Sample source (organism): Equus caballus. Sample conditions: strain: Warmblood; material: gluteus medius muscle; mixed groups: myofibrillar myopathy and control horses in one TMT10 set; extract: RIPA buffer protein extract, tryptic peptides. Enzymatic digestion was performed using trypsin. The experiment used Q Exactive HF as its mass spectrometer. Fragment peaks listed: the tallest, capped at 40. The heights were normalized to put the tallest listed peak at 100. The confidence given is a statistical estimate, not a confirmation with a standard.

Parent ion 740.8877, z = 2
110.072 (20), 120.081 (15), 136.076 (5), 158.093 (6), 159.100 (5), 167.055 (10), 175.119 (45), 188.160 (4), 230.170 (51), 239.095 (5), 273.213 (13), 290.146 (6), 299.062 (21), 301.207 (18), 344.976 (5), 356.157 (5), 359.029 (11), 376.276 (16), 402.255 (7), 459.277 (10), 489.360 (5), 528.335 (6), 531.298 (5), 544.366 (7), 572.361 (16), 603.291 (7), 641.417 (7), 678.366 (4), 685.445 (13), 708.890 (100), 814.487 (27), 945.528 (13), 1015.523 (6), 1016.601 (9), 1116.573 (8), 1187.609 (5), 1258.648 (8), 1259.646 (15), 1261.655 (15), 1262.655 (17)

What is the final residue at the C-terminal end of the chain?
Arginine (R).

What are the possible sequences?
[TMT6plex]-ATGIIEMVM[Oxidation]DR (85%) / [TMT6plex]-ATGIIEM[Oxidation]VMDR (10%)

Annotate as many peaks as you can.
y1-NH3 at 158.093 | y1 at 175.119 | tag ion at 230.170 | a1 at 273.213 | y2 at 290.146 | b1 at 301.207 | b2 at 402.255 | b3 at 459.277 | a4 at 544.366 | b4 at 572.361 | y5-CH4SO at 603.291 | b5 at 685.445 | precursor-CH4SO++ at 708.890 | b6 at 814.487 | b7 at 945.528 | y9-CH4SO at 1015.523 | y10-CH4SO at 1116.573

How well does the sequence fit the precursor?
We calculate m/z 740.8887, so the error is -1.3 ppm.

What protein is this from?
Myomesin 2 (MYOM2, F7AS17), residues 1069 to 1079.